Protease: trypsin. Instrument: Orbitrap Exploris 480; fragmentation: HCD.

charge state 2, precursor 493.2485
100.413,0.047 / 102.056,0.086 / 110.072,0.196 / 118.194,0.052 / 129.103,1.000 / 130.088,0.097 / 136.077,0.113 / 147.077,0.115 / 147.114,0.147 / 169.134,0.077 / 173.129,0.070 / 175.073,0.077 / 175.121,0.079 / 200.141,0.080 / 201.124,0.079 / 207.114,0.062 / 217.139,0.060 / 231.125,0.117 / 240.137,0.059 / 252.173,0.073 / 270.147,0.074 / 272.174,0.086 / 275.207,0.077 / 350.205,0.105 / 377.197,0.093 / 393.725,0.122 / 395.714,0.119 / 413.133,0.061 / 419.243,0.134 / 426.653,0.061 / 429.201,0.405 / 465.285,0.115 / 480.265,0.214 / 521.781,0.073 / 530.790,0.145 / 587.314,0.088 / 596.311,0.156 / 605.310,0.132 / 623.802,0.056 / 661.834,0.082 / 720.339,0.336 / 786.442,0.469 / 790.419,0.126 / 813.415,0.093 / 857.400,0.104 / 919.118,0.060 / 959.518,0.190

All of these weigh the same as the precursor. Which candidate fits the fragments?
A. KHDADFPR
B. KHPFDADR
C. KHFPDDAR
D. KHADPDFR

Final answer: A, KHDADFPR. The b and y ions that match come to 7 for A, 4 for B, 4 for C and 4 for D.

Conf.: near certain
Annotated peaks: [(429.201, "y(7)++"), (720.339, "y(6)"), (110.072, "imm. H"), (419.243, "y(3)"), (605.310, "y(5)"), (857.400, "y(7)"), (272.174, "y(2)"), (175.121, "y(1)")]